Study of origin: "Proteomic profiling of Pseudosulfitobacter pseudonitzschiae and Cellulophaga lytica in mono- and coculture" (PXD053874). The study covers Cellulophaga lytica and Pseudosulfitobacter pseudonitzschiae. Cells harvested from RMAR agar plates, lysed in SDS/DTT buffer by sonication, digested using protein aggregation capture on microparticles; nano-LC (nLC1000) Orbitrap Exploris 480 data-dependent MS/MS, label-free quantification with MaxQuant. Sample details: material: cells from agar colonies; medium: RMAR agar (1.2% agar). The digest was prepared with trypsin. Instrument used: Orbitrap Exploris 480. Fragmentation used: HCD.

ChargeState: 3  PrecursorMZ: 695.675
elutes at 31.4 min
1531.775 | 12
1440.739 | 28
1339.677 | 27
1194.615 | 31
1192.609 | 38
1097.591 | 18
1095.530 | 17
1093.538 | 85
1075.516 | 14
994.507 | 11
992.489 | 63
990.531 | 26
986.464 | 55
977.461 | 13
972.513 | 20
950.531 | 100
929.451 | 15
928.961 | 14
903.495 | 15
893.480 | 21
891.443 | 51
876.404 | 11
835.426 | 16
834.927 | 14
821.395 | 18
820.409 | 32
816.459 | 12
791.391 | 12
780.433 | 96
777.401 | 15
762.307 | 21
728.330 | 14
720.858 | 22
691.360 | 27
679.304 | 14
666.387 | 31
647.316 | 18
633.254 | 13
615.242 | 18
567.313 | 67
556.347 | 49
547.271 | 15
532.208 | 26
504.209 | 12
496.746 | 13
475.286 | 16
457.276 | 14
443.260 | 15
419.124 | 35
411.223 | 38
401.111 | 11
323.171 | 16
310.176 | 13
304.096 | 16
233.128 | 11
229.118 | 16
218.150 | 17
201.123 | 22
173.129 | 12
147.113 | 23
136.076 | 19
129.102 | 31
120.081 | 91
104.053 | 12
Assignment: IN(deam)GMDITFVTTAETDKEAK
Estimated confidence: 99%
Not ruled out: -
Modified residues: deamidation on N2
Explained intensity: 52%
Cleavages seen: 15 of 18
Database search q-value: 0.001
Protein match: Large ribosomal subunit protein uL5 (rplE, F0RF04)
Residues: 152-170
Taxon: Cellulophaga lytica
Residues whose order the peaks leave open: G3-M4, T14-D15, K16-E17
Assigned peaks: 104.05 = immonium M, 120.08 = immonium F, 129.10 = y(1)-H2O, 147.11 = y(1), 201.12 = a(2), 218.15 = y(2), 229.12 = b(2), 304.10 = int N(deam)GM, 419.12 = int N(deam)GMD, 457.28 = y(4)-H2O, 475.29 = y(4), 496.75 = y(9) 2+, 532.21 = b(5), 547.27 = y(10) 2+, 691.36 = y(6), 720.86 = y(13) 2+, 728.33 = b(7)-H2O, 777.40 = y(14) 2+, 820.41 = y(7), 834.93 = y(15) 2+, 835.43 = y(15) 2+ iso1, 891.44 = y(8), 928.96 = y(17) 2+, 977.46 = y(18)-H2O 2+, 986.46 = y(18) 2+, 992.49 = b(9), 1075.52 = b(10)-H2O, 1093.54 = b(10), 1192.61 = y(11), 1339.68 = y(12), 1440.74 = y(13)